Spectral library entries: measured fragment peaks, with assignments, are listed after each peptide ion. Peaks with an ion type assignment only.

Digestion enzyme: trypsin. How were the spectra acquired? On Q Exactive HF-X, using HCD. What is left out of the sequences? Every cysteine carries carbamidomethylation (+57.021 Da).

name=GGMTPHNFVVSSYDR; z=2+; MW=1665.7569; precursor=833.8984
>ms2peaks
{104.05, 0.27} = imm. M
{110.07, 0.09} = imm. H
{120.08, 0.18} = imm. F
{175.12, 0.49} = y1
{246.09, 0.25} = b3
{319.15, 0.10} = a4
{329.13, 0.07} = b4-H2O
{347.14, 0.37} = b4
{540.25, 0.09} = y4
{581.26, 0.12} = b6
{612.30, 0.51} = y10++
{627.28, 0.34} = y5
{660.83, 1.00} = y11++
{695.29, 0.11} = b7
{711.35, 0.14} = y12++
{726.35, 0.31} = y6
{824.89, 0.25} = parent-H2O++
{842.36, 0.09} = b8
{972.49, 0.34} = y8
{1040.50, 0.07} = b10
{1086.53, 0.52} = y9
{1223.60, 0.15} = y10
{1320.65, 0.53} = y11
Assignment confidence: confident, 99%